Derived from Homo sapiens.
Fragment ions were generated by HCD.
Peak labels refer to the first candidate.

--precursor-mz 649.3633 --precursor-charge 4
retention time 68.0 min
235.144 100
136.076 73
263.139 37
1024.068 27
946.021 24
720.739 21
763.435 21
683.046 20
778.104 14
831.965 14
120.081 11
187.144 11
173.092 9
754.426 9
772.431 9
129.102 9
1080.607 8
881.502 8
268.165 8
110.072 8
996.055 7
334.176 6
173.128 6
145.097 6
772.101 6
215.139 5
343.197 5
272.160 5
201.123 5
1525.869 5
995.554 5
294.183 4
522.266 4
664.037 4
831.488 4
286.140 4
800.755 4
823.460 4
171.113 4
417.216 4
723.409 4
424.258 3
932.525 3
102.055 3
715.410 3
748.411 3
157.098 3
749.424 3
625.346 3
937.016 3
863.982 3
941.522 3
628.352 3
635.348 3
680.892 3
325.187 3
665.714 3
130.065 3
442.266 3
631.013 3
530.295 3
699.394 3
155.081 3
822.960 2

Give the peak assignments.
294.183  y2
831.488  y7
881.502  y15²⁺
946.021  y16²⁺
631.013  y16³⁺
995.554  y17²⁺
664.037  y17³⁺
1024.068  y18²⁺
683.046  y18³⁺
1080.607  y19²⁺
720.739  y19³⁺
754.426  y20³⁺
778.104  y21³⁺
263.139  b2
334.176  b3
932.525  b9
763.435  b14²⁺
831.965  b15²⁺
823.460  y14-NH3²⁺
937.016  y16-H2O²⁺
417.216  b4-H2O
530.295  b5-H2O
680.892  b13-H2O²⁺
822.960  b15-H2O²⁺
235.144  a2
129.102  int(GV-CO)
145.097  int(AT-CO)
155.081  int(GP)
157.098  int(GV)
171.113  int(VA)
173.092  int(AT)
187.144  int(TL-CO)
215.139  int(TL)
268.165  int(GPI)
272.160  int(VAT)
286.140  int(GVE)
343.197  int(ATLG)
102.055  imm. E
110.072  imm. H
120.081  imm. F
136.076  imm. Y
996.055  y17²⁺ isotope

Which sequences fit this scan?
YVATLGVEVHPLVFHTNRGPIKF (0.99)